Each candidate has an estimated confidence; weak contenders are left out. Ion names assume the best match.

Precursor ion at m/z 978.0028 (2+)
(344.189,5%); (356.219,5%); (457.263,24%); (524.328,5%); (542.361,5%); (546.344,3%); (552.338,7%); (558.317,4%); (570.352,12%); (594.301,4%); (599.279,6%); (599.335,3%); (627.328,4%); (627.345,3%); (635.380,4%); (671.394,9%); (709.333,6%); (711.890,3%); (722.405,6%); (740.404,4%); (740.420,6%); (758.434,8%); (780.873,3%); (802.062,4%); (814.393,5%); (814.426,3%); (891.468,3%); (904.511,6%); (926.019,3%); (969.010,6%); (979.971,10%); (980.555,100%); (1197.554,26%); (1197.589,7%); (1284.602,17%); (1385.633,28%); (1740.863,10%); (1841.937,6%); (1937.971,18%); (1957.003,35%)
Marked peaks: 594.301 -> y(4), 709.333 -> y(5), 1197.554 -> y(9), 599.279 -> y(9)++, 1284.602 -> y(10), 1385.633 -> y(11), 814.393 -> y(13)++, 1740.863 -> y(14), 457.263 -> b(4), 570.352 -> b(5), 671.394 -> b(6), 758.434 -> b(7), 552.338 -> b(5)-H2O, 740.420 -> b(7)-H2O, 356.219 -> int. LEL
Proposed peptide: LTLELTSPEYVDHFYK
Probability: 99%
Other contenders: none close
PTMs: none
Molecular formula: C92H135N19O28
Matched intensity: 41%
Backbone bonds with an ion: 8 of 15
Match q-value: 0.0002
Order not shown by the fragments: L1-T2, P8-V11, H13-K16

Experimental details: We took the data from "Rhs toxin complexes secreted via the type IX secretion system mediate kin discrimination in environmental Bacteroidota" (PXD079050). The sample is from Chryseobacterium nematophagum. Conditions of this sample: material: culture supernatant (secreted proteins); time: overnight culture; extract: TCA precipitation. Enzyme used for proteolysis: trypsin. Spectra from timsTOF HT.